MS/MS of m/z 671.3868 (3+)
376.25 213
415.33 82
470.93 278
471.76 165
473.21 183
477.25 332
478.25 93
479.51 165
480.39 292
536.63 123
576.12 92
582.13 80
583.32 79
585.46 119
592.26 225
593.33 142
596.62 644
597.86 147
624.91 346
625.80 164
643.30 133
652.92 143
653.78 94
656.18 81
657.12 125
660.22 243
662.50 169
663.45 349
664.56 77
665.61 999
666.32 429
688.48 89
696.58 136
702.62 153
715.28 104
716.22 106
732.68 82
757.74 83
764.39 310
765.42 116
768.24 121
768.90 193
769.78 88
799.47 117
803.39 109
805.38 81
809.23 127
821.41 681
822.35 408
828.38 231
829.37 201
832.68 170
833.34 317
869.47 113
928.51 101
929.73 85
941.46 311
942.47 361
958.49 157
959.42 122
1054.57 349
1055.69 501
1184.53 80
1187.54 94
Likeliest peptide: [+229.1629]-EENILIIHGTADTK[+229.1629]
Estimated confidence: low, 50%
Alternative assignments: [+229.1629]-EENLLIIHGTADTK[+229.1629] - low, 50%
Measured neutral mass: 2011.139 Da
Interpreted peaks for the first candidate: y1 = 376.25, y2 = 477.25, y3 = 592.26, y4 = 663.45, y5 = 764.39, y6 = 821.41, y7 = 958.49, y9 = 1184.53, b4 = 715.28, b5 = 828.38, b6 = 941.46, b7 = 1054.57, b8^2 = 596.62, b9^2 = 624.91, b12^2 = 768.90, y6-H2O = 803.39, precursor-H2O^3 = 665.61, y2 iso1 = 478.25, y4 iso1 = 664.56, y5 iso1 = 765.42, y6 iso1 = 822.35, y7 iso1 = 959.42

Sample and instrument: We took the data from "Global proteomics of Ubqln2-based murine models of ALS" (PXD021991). The study's record names Homo sapiens and Mus musculus. The study asks how loss or mutation of the proteasome shuttle UBQLN2, linked to familial ALS/FTD, changes the proteome of mouse neural tissue. This dataset is one TMT10-plex of hippocampus from Ubqln2 knockout and wild-type littermate male mice. It was split into 12 high-pH reversed-phase fractions, each analysed by SPS-MS3. Recorded for this sample: material: hippocampus; tmt channels: Ubqln2 knockout and wild type littermates mixed; method: TMT10-plex SPS-MS3, Orbitrap Fusion; fraction: 2. Protease used: trypsin. Fragmentation was done with CID. Fragments were measured at unit resolution, so match them within 0.5 m/z.